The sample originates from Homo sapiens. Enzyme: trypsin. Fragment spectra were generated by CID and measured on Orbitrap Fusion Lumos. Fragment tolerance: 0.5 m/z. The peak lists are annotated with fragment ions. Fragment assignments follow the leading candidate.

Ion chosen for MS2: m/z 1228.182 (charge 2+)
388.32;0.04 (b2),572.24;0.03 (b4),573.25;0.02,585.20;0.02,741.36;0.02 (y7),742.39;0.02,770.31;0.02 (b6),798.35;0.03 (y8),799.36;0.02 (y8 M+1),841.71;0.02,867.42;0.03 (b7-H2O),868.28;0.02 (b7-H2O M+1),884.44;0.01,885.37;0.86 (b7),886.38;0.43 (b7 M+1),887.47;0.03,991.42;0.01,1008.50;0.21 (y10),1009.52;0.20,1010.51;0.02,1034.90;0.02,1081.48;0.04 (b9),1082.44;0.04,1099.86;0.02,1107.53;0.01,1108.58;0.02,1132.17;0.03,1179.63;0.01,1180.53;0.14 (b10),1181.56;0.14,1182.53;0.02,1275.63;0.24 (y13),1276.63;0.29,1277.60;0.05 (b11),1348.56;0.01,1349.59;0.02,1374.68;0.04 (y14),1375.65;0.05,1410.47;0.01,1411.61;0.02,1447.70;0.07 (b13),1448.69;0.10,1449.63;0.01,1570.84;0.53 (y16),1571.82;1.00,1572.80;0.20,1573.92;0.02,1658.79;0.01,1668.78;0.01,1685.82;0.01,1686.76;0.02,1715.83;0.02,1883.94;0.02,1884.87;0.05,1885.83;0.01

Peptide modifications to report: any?
Yes, this peptide carries a TMT 6/10/11-plex tag on the N-terminus.

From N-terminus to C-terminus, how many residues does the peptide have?
A total of 23 residues.

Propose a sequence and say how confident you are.
(+229.16)-ASPSPTDPVVPAVPIGPPPAGFR (prob. 0.99)

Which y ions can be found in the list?
y7, y8, y10, y13, y14 and y16.

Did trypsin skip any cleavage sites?
No missed cleavages.